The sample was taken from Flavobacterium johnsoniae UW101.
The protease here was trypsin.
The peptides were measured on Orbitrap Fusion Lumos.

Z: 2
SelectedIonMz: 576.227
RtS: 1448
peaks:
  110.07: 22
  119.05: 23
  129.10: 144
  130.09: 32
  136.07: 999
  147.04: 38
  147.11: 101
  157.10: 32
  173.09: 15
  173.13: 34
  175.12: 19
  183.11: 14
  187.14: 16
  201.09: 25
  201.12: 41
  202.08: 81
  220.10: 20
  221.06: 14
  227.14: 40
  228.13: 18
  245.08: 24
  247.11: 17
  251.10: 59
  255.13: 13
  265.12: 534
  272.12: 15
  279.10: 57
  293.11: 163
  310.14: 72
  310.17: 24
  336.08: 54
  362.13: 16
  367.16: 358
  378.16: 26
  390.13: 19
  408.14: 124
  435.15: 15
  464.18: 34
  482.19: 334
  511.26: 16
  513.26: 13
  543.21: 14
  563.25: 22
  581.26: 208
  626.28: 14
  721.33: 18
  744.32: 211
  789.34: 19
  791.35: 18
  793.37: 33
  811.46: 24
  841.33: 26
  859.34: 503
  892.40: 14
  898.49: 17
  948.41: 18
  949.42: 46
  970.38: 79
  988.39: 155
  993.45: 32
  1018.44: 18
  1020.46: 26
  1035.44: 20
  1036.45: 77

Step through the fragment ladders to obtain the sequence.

The 2+ precursor at m/z 576.227 corresponds to a neutral mass of 1150.439 Da.

y series, C-terminal end first, starting from the mass of water plus a proton (19.018):
y1 147.11: +128.09 = K
y2 310.14: +163.03 = M(+31.99)
y3 367.16: +57.02 = G
y4 482.19: +115.03 = D
y5 581.26: +99.07 = V
y6 744.32: +163.06 = Y
y7 859.34: +115.02 = D
y8 988.39: +129.05 = E
End of the y ladder to MH+: 163.06 = Y

b series read N-terminus first; origin at a proton (1.007):
b2 293.11: +292.10 = a gap (could be E + Y, in either order)
b3 408.14: +115.03 = D

YEDYVDGM(+31.99)K, calculated mass 1150.449 Da, is the peptide that was matched.

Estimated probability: 0.90
Fragment annotation: 147.11 = y1, 310.14 = y2, 367.16 = y3, 482.19 = y4, 581.26 = y5, 744.32 = y6, 859.34 = y7, 988.39 = y8, 293.11 = b2, 408.14 = b3, 129.10 = y1-H2O, 130.09 = y1-NH3, 464.18 = y4-H2O, 563.25 = y5-H2O, 841.33 = y7-H2O, 970.38 = y8-H2O, 390.13 = b3-H2O, 265.12 = a2, 221.06 = GM(+31.99) internal, 245.08 = ED internal, 251.10 = DY-CO internal, 272.12 = VDG internal, 279.10 = DY internal, 336.08 = DGM(+31.99) internal, 378.16 = DYV internal, 435.15 = VDGM(+31.99) internal, 136.07 = imm(Y)